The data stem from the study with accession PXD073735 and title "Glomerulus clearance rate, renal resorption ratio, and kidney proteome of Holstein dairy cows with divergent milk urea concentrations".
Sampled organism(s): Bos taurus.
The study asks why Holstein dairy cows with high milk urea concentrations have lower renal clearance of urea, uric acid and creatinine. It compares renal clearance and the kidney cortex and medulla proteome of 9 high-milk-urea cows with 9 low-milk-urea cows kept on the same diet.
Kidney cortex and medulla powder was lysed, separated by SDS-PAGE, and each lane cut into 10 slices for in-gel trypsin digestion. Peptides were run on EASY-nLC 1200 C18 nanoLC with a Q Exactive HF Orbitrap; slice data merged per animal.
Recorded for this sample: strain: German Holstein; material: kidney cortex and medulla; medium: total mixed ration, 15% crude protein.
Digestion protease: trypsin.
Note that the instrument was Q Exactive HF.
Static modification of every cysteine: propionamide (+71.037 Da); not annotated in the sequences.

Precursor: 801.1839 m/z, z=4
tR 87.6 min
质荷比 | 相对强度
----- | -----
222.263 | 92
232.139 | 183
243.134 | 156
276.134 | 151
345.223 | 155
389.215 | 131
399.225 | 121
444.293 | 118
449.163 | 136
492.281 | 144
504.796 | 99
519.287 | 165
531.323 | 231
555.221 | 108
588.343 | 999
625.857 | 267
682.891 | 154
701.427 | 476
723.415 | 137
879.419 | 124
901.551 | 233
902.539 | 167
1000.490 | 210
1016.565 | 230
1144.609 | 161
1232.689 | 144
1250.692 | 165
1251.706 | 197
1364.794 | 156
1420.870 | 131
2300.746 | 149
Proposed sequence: ELLTAIRPDAVALVDAFDFQDVTLGSVLGR
Confidence: probable
PTMs: none
Monoisotopic mass: 3200.7081 Da
Explained intensity: 70%
Backbone bonds with an ion: 11 of 29
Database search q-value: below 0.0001
Peaks accounted for:
232.139,y2
243.134,b2
276.134,internal FQ
345.223,y3
399.225,internal ALVD
444.293,y4
449.163,internal DAFD
531.323,y5
588.343,y6
625.857,b12²⁺
701.427,y7
723.415,b14-NH3²⁺
901.551,y9
1016.565,y10
1144.609,y11
1232.689,b12-H2O
1250.692,b12
1251.706,b12 iso1